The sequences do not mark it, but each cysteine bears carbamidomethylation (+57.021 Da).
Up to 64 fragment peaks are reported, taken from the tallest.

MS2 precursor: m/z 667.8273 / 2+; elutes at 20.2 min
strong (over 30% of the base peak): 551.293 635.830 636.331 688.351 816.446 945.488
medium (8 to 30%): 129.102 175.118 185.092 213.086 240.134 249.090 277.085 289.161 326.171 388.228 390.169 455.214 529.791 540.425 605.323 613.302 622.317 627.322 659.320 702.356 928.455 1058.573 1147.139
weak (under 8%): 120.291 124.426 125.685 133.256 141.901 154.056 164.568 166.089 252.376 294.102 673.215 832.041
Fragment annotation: y1+ at 175.118, b2-CH4SO+ at 213.086, a2+ at 249.090, b2+ at 277.085, y2+ at 289.161, b3-CH4SO+ at 326.171, y3+ at 388.228, b3+ at 390.169, b4-CH4SO+ at 455.214, y8++ at 529.791, y4+ at 551.293, parent-CH4SO++ at 635.830, parent-CH4SO++ M+1 at 636.331, parent-NH3++ at 659.320, y5+ at 688.351, y6+ at 816.446, y7-NH3+ at 928.455, y7+ at 945.488, y8+ at 1058.573
Suggested sequence: M(+15.99)ELEKHYVNR
Chance of being right: 99%
Monoisotopic mass: 1333.6449 Da
Precursor mass error: -3.6 ppm
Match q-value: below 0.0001
Protein's organism: Flavobacterium johnsoniae
Neutral mass: 1333.640 Da

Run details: organism=Flavobacterium johnsoniae UW101. The sample: strain: UW101; extract: SDS-PAGE gel bands, trypsin digest. Peptides were generated by digestion with trypsin. Instrument: Orbitrap Fusion Lumos.